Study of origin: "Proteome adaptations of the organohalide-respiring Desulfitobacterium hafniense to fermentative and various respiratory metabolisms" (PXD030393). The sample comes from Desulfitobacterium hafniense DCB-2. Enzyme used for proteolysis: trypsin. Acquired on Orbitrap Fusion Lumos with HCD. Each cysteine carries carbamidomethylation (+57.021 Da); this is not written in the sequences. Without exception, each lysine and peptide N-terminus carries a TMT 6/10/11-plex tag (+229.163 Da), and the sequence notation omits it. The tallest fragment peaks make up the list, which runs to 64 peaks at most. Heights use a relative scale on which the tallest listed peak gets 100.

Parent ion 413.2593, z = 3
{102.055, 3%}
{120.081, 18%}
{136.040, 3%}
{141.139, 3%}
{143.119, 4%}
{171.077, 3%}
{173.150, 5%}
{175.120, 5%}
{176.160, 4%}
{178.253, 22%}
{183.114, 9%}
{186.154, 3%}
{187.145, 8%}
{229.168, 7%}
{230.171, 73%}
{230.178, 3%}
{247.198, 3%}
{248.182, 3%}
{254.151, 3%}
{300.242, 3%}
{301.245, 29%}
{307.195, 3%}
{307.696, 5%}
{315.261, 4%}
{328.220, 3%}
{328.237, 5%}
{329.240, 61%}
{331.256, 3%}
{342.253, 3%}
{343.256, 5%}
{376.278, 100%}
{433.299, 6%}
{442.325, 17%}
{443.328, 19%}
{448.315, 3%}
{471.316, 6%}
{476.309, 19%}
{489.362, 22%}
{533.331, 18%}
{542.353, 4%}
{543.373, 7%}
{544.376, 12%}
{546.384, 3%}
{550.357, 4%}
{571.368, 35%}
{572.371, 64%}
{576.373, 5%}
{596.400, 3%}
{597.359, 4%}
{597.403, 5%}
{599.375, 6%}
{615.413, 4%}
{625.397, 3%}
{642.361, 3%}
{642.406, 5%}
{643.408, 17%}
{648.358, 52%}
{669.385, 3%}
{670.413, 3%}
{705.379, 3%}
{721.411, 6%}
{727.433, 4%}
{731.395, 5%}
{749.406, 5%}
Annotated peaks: 376.278 is y(1)+ +K, 489.362 is y(2)+ +L, 329.240 is b(1)+ +V, 476.309 is b(2)+ +F, 533.331 is b(3)+ +G, 648.358 is b(4)+ +D, 749.406 is b(5)+ +T, 731.395 is b(5)-H2O+, 301.245 is a(1)+, 448.315 is a(2)+, 721.411 is a(5)+, 120.081 is imm(F), 230.171 is intact tag
Candidates, best first: {"VFGDTLK": "98%"}
Molecular formula: C52[13C]8H98N10[15N]2O15
Monoisotopic mass: 1236.7484 Da
Matched intensity: 53%
Backbone bonds with an ion: 6 of 6
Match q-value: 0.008
From protein: L-lactate permease (Dhaf_3406, B8FPJ2)
Precursor neutral mass: 1236.756 Da